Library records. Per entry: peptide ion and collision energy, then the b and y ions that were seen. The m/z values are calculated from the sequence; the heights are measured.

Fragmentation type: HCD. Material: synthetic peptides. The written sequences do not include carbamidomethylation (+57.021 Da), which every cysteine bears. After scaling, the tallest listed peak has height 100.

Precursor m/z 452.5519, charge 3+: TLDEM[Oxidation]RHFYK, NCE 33
147.1128 62 y(1)
215.1390 20 b(2)
310.1761 57 y(2)
330.1660 4 b(3)
449.2236 12 y(6)++
457.2445 19 y(3)
459.2086 12 b(4)
513.7449 18 y(7)++
571.2584 100 y(8)++
594.3035 9 y(4)
627.8004 30 y(9)++
750.4045 5 y(5)
897.4399 4 y(6)

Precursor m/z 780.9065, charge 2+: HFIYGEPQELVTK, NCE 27
147.1128 23 y(1)
248.1605 19 y(2)
285.1346 100 b(2)
398.2187 43 b(3)
561.2820 20 b(4)
747.3461 19 b(6)
814.4669 18 y(7)
1000.5309 17 y(9)
1101.5000 14 b(9)
1163.5942 51 y(10)
1276.6783 83 y(11)
1313.6525 20 b(11)
1423.7467 16 y(12)

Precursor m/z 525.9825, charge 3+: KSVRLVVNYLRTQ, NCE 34
147.0764 6 y(1)
216.1343 1 b(2)
236.1555 1 b(4)++
248.1241 4 y(2)
292.6976 2 b(5)++
340.6899 2 y(5)++
342.2318 12 b(6)++
391.7660 6 b(7)++
397.7114 1 y(6)++
404.2252 12 y(3)
448.7874 4 b(8)++
471.3038 2 b(4)
517.3093 29 y(4)
530.3191 1 b(9)++
584.3879 2 b(5)
631.3724 2 y(10)++
664.9117 1 b(11)++
680.3726 24 y(5)
680.9066 14 y(11)++
683.4563 10 b(6)
724.4226 100 y(12)++
782.5247 4 b(7)
794.4155 30 y(6)
893.4839 7 y(7)
896.5676 4 b(8)
992.5524 1 y(8)
1059.6310 1 b(9)
1105.6365 1 y(9)

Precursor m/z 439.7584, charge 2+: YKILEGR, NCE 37
175.1190 11 y(1)
232.1404 37 y(2)
292.1656 11 b(2)
358.2267 4 y(6)++
361.1830 11 y(3)
405.2496 7 b(3)
474.2671 54 y(4)
518.3337 1 b(4)
587.3511 100 y(5)
715.4461 10 y(6)

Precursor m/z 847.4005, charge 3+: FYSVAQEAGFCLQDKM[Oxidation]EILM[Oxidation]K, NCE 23
147.1128 1 y(1)
294.1482 3 y(2)
311.1390 21 b(2)
398.1711 14 b(3)
407.2323 4 y(3)
497.2395 4 b(4)
520.3163 2 y(4)
568.2766 4 b(5)
696.3351 2 b(6)
720.8484 4 y(11)++
794.3826 4 y(12)++
822.8933 18 y(13)++
858.4119 34 y(14)++
922.9332 30 y(15)++
924.4893 3 y(7)
986.9625 41 y(16)++
1022.4810 85 y(17)++
1072.0153 22 y(18)++
1115.5312 100 y(19)++
1197.0629 6 y(20)++
1440.6896 2 y(11)
1644.7794 2 y(13)

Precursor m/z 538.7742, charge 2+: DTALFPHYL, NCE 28
132.1019 2 y(1)
217.0819 32 b(2)
288.1190 44 b(3)
295.1652 6 y(2)
338.6763 5 y(5)++
395.2183 1 y(6)++
401.2031 16 b(4)
432.2242 61 y(3)
529.2769 100 y(4)
548.2715 2 b(5)
676.3453 61 y(5)
782.3832 1 b(7)
789.4294 33 y(6)
860.4665 49 y(7)

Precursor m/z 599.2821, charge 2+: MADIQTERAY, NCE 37
182.0812 6 y(1)
203.0849 37 b(2)
253.1183 3 y(2)
318.1118 100 b(3)
409.2194 22 y(3)
431.1959 3 b(4)
538.2620 16 y(4)
639.3097 70 y(5)
767.3682 100 y(6)
880.4523 61 y(7)
945.4459 3 b(8)
995.4792 72 y(8)
1066.5164 39 y(9)

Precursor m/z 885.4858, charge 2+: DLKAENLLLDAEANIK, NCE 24
147.1128 14 y(1)
229.1183 4 b(2)
260.1969 12 y(2)
357.2133 19 b(3)
374.2398 15 y(3)
428.2504 43 b(4)
445.2769 29 y(4)
505.7977 1 b(9)++
557.2930 38 b(5)
563.3112 2 b(10)++
574.3195 13 y(5)
598.8297 2 b(11)++
645.3566 46 y(6)
663.3510 5 b(12)++
671.3359 12 b(6)
698.8696 5 b(13)++
755.8910 8 b(14)++
760.3835 54 y(7)
771.4303 100 y(14)++
784.4199 32 b(7)
812.4330 17 b(15)++
827.9724 98 y(15)++
873.4677 79 y(8)
897.5040 32 b(8)
986.5517 68 y(9)
1010.5881 23 b(9)
1099.6357 22 y(10)
1125.6150 23 b(10)
1196.6521 7 b(11)
1213.6787 33 y(11)
1325.6947 13 b(12)
1342.7213 32 y(12)
1396.7318 7 b(13)
1413.7584 59 y(13)
1510.7748 7 b(14)
1541.8534 2 y(14)
1623.8589 7 b(15)

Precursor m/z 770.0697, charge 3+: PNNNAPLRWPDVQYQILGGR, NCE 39
175.1190 80 y(1)
212.1030 100 b(2)
232.1404 8 y(2)
289.1619 34 y(3)
326.1459 26 b(3)
402.2459 44 y(4)
439.2356 8 b(8)++
440.1888 13 b(4)
511.2259 12 b(5)
515.3300 35 y(5)
623.3329 6 y(11)++
638.3151 8 b(11)++
643.3886 33 y(6)
716.3726 6 y(12)++
794.4232 8 y(13)++
806.4519 52 y(7)
877.4639 9 b(8)
899.4916 60 y(15)++
934.5105 24 y(8)
935.0101 21 y(16)++
992.0316 14 y(17)++
1033.5789 50 y(9)
1049.0531 16 y(18)++
1106.0745 29 y(19)++
1148.6058 9 y(10)
1245.6586 40 y(11)
1275.6229 11 b(11)
1431.7379 15 y(12)

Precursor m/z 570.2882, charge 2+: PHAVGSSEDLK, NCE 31
147.1128 32 y(1)
235.1190 100 b(2)
260.1969 32 y(2)
306.1561 19 b(3)
405.2245 10 b(4)
521.7618 85 y(10)++
735.3519 27 y(7)
834.4203 29 y(8)
880.3795 25 b(9)
905.4575 97 y(9)
1042.5164 11 y(10)

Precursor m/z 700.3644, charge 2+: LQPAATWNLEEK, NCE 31
147.1128 7 y(1)
242.1499 51 b(2)
276.1554 8 y(2)
405.1980 5 y(3)
518.2820 5 y(4)
579.7931 57 y(10)++
632.3250 16 y(5)
818.4043 18 y(6)
919.4520 21 y(7)
990.4891 32 y(8)
1061.5262 22 y(9)
1158.5790 100 y(10)

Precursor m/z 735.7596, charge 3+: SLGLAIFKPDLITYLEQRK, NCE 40
147.1128 40 y(1)
201.1234 100 b(2)
258.1448 90 b(3)
303.2139 5 y(2)
371.2289 13 b(4)
418.7349 10 y(6)++
431.2725 27 y(3)
442.2660 14 b(5)
560.3151 21 y(4)
673.3992 27 y(5)
688.3826 18 y(11)++
752.4301 11 y(12)++
836.4625 29 y(6)
937.5101 42 y(7)
1050.5942 10 y(8)
1163.6783 14 y(9)
1375.7579 60 y(11)
1503.8529 5 y(12)

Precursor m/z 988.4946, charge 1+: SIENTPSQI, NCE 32
201.1234 16 b(2)
260.1605 26 y(2)
330.1660 17 b(3)
347.1925 17 y(3)
444.2453 100 y(4)
545.2566 20 b(5)
642.3093 5 b(6)
729.3414 2 b(7)